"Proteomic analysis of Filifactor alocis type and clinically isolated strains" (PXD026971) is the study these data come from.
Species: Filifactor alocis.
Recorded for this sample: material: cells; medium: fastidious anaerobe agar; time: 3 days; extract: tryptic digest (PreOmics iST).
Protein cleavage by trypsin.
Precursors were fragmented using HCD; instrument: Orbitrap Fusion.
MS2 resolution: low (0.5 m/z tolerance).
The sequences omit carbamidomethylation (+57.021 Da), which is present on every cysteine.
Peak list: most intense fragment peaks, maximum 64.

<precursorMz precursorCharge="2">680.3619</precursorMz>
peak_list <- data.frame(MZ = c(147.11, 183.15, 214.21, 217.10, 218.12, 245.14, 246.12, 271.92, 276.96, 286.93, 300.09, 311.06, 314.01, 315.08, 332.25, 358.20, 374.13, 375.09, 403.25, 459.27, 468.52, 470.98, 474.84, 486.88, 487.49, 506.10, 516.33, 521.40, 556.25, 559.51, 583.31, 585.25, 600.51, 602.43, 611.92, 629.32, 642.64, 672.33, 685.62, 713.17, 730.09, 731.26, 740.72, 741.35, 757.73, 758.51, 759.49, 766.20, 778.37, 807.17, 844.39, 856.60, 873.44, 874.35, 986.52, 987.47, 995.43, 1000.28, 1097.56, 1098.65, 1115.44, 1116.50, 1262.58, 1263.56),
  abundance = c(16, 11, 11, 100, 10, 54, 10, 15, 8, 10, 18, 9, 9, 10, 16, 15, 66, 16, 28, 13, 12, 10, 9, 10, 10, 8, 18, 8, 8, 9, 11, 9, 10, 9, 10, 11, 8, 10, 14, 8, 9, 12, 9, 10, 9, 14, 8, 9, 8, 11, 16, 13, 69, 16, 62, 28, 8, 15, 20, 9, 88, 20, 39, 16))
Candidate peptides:
#1 PFELDELLANAK (very strong)
Elemental formula: C62H98N14O20
Calculated monoisotopic mass: 1358.7082 Da
Precursor mass error: +0.8 ppm
Explained intensity: 66%
Bond coverage: 11 of 11
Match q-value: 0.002
Protein match: fructose-bisphosphate aldolase (HMPREF0389_00042, D6GR38)
Position in protein: 119-130
Organism: Filifactor alocis
Measured neutral mass: 1358.709 Da
Order not shown by the fragments: none
Marked peaks:
147.11 → y1 +K
218.12 → y2 +A
332.25 → y3 +N
403.25 → y4 +A
516.33 → y5 +L
629.32 → y6 +L
758.51 → y7 +E
873.44 → y8 +D
986.52 → y9 +L
1115.44 → y10 +E
1262.58 → y11 +F
245.14 → b2 +PF
374.13 → b3 +E
731.26 → b6 +LDE
844.39 → b7 +L
1097.56 → y10-H2O
217.10 → a2
459.27 → a4
375.09 → b3 13C
759.49 → y7 13C
874.35 → y8 13C
987.47 → y9 13C
1098.65 → y10-H2O 13C
1116.50 → y10 13C
1263.56 → y11 13C